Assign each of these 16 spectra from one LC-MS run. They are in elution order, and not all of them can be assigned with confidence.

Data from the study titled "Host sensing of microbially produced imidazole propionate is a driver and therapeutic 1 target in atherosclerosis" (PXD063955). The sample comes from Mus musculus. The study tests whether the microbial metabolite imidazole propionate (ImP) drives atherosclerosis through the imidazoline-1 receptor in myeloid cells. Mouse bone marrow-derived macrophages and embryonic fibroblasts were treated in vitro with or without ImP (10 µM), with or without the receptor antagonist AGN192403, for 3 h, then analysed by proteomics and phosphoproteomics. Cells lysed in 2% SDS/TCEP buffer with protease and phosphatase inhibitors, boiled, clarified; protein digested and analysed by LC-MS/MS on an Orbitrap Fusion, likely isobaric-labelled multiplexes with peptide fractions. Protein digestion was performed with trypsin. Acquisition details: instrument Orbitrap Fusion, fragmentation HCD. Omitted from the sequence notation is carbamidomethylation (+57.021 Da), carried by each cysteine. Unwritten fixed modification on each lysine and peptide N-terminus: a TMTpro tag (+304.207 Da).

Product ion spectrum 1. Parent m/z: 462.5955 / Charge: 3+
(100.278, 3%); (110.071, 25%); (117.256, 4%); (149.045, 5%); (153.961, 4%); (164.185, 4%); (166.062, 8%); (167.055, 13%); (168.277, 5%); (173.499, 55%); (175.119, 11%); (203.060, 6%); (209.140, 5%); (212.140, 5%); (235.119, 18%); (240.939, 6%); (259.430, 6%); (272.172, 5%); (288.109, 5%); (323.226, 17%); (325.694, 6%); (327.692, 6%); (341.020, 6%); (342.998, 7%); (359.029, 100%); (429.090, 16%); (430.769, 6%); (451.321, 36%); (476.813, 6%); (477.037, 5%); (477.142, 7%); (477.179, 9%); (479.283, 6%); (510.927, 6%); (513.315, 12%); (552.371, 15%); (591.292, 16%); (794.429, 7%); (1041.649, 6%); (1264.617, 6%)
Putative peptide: SSLGSHQLPR
Probability: 60%
Peak identities:
imm(H) 110.071
y1 175.119
y2 272.172
y5(2+) 325.694
b2 479.283
y4 513.315
y7 794.429

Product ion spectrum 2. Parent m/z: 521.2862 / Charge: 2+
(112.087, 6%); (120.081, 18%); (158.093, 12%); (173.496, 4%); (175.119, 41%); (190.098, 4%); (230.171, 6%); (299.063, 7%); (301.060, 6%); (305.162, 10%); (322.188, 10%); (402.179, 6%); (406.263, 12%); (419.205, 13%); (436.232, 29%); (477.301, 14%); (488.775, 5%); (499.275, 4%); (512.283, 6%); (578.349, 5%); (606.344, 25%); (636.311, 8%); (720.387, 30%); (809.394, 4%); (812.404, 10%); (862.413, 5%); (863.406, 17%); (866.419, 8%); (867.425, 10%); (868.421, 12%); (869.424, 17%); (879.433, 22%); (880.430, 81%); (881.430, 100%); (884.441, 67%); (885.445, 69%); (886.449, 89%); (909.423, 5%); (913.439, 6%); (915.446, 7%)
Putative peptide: none found

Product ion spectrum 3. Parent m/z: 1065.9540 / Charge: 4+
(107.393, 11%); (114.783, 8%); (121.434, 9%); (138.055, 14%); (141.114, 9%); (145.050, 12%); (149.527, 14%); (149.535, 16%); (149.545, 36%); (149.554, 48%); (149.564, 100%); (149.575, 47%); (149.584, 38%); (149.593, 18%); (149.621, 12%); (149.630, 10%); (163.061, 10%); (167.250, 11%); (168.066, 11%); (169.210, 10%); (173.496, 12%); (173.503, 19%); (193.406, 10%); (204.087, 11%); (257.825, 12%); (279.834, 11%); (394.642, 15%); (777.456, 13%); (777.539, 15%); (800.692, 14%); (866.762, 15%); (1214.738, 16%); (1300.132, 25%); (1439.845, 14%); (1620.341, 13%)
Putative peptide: no confident match

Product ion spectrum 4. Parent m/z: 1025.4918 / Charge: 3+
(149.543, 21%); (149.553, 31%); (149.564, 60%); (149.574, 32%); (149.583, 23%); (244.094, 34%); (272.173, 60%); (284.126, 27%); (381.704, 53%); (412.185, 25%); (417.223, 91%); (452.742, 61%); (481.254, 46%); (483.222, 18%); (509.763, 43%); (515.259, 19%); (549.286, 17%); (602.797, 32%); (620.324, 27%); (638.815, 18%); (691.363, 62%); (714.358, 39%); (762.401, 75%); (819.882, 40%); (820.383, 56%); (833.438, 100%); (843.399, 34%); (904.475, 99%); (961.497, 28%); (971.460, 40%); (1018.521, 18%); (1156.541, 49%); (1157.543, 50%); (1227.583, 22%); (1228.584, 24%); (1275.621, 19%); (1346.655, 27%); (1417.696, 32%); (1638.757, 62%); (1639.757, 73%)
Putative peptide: no reliable match

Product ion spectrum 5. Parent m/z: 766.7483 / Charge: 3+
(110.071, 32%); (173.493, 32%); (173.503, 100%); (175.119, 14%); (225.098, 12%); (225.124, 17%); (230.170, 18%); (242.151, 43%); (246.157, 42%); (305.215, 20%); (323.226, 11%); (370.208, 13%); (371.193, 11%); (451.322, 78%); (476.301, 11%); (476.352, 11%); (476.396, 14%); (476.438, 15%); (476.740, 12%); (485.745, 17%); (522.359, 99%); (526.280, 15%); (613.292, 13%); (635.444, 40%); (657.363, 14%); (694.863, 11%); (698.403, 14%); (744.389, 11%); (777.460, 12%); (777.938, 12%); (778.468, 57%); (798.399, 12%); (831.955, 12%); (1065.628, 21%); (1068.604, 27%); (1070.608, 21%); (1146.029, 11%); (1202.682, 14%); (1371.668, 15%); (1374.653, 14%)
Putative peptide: none found

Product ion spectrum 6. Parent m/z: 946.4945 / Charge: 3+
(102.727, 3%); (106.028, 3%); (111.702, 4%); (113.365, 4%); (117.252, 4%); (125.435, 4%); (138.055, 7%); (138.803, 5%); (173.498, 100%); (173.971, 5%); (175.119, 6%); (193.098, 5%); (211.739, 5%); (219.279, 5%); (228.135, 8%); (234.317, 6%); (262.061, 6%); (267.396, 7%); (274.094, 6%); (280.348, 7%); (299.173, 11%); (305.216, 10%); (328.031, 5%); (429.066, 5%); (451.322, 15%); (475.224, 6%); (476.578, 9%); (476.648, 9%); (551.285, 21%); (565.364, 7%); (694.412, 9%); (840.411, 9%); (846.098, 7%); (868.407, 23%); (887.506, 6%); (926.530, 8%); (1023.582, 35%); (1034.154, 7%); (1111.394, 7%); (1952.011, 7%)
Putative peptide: no reliable match

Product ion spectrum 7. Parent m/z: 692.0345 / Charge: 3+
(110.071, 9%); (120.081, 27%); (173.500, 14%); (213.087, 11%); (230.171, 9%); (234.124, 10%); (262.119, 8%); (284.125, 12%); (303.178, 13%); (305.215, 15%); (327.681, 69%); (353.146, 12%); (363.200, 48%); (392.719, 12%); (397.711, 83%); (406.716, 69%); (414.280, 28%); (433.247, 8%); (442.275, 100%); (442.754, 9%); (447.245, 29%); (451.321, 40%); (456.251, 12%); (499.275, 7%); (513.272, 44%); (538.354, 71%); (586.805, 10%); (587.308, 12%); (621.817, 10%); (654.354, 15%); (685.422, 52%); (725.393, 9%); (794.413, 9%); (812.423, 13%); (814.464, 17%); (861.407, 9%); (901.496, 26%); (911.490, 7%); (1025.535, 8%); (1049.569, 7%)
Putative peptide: no reliable match
Seems to contain ions of: HPDASVNFSEFSK (3+), giving y1 451.321, y2 538.354, b3 654.354, y3 685.422, b4 725.393, b5 812.423, y4 814.464, y5 901.496, b6 911.490, b7 1025.535

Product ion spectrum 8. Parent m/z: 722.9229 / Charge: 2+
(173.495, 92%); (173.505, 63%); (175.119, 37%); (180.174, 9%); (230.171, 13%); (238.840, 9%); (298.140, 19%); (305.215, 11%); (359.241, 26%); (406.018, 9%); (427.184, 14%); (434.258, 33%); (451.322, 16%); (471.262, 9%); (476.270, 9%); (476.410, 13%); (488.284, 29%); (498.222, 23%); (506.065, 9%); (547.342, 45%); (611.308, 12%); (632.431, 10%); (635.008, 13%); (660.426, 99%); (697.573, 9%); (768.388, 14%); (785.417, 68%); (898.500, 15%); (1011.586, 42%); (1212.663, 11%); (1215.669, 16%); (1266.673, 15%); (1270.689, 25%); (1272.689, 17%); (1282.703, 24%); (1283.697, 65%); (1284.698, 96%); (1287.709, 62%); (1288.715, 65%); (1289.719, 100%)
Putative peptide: ELIPAEEALR
Probability: 85%
Chemical formula: C58[13C]7H110N14[15N]2O20; Error: +3.8 ppm; Protein match: Plectin (Plec, Q9QXS1); Protein positions: 3933-3942
Peak identities:
y1 175.119
internal PAE 298.140
whole tag 305.215
y3 359.241
internal PAEE 427.184
b1 434.258
y4-17 471.262
y4 488.284
internal PAEEA 498.222
b2 547.342
internal PAEEAL 611.308
a3 632.431
b3 660.426
y7-17 768.388
y7 785.417
y8 898.500
y9 1011.586

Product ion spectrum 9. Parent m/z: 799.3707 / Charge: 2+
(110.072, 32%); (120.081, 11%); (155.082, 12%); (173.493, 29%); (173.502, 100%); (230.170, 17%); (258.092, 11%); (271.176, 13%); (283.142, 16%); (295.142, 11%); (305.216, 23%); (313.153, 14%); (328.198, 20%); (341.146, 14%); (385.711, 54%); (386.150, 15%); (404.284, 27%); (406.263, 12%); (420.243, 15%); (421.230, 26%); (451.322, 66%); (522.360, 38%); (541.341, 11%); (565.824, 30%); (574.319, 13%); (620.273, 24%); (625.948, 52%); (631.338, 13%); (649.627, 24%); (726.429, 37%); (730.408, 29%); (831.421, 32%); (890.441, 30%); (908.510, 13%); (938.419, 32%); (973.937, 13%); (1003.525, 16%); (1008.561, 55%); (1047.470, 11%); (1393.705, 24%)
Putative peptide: no peptide assigned

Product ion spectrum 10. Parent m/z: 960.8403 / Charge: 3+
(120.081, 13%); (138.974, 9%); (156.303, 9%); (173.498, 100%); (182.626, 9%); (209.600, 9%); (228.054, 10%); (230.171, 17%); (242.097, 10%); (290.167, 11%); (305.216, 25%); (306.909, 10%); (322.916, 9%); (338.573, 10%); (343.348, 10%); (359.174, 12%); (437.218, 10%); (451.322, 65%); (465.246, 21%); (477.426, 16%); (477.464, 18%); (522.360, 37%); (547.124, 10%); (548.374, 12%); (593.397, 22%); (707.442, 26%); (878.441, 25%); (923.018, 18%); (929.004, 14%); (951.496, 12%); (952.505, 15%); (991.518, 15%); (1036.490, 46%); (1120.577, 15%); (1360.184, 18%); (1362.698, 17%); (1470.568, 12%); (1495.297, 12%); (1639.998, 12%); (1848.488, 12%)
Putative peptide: no confident match

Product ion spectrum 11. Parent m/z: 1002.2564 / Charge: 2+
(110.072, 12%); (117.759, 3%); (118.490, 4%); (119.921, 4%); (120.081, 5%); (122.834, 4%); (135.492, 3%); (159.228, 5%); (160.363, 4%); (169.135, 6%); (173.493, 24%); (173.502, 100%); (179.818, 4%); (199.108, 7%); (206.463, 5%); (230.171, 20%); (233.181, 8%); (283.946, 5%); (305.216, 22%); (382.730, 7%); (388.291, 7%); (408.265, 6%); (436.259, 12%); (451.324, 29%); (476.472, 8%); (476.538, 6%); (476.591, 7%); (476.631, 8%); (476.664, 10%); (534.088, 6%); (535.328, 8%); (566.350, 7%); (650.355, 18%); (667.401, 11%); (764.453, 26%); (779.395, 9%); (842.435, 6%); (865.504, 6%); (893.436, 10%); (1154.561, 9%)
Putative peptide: no reliable match

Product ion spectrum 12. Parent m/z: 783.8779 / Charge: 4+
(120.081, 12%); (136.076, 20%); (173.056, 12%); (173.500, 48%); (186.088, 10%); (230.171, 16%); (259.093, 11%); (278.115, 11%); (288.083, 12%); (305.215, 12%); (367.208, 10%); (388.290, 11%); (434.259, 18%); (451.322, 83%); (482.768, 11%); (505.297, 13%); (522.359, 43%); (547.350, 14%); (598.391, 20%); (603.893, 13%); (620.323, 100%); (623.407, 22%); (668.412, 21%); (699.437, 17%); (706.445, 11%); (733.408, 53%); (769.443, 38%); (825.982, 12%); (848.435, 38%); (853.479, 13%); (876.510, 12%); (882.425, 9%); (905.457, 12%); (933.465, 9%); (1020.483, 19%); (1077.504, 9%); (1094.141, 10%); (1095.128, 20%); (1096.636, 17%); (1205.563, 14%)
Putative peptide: unknown

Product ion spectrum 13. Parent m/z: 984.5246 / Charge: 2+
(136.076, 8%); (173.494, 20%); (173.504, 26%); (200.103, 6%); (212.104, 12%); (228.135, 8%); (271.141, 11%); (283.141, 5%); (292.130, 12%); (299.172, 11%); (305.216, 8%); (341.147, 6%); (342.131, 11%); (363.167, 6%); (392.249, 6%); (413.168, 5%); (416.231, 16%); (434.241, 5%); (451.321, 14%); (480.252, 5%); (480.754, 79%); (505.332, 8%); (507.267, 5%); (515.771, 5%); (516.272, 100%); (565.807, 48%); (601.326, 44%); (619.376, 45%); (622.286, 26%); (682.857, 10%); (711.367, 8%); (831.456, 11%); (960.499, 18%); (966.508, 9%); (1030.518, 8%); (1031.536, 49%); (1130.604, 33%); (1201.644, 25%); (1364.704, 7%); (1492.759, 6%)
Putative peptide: unassigned

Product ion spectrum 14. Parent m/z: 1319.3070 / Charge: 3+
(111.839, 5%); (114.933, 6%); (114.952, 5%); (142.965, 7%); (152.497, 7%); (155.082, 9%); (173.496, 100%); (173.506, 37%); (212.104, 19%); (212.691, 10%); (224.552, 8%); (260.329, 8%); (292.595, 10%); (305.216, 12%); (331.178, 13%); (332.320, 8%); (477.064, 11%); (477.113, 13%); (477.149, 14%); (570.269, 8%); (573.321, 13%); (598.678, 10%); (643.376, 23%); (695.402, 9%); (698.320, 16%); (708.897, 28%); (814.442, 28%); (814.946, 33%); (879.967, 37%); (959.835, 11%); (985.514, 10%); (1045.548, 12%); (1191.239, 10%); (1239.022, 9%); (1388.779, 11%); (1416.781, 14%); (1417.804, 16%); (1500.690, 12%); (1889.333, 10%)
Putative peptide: no confident match

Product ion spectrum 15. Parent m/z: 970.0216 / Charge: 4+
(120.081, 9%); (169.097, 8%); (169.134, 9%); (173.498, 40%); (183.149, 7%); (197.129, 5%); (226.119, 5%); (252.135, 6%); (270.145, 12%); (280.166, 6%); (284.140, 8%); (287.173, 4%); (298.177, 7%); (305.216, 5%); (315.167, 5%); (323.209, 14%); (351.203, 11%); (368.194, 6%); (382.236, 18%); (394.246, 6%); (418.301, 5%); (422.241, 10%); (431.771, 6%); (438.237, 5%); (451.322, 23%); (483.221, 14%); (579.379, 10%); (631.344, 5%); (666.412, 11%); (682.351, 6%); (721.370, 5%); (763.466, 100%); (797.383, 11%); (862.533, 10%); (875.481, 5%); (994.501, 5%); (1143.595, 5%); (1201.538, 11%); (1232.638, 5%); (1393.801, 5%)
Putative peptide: none found

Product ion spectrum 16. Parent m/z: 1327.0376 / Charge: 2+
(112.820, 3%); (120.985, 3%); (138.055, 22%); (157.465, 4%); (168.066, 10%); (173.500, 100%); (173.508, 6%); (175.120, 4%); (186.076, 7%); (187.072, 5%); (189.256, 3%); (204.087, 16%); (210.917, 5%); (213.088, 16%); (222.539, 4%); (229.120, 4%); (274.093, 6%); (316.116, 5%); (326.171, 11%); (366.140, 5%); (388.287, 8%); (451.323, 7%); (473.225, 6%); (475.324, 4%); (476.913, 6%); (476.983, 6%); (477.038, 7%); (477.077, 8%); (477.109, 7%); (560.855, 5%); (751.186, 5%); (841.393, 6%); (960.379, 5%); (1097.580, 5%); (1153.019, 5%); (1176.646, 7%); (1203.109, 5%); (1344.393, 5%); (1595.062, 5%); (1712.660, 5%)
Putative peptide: none found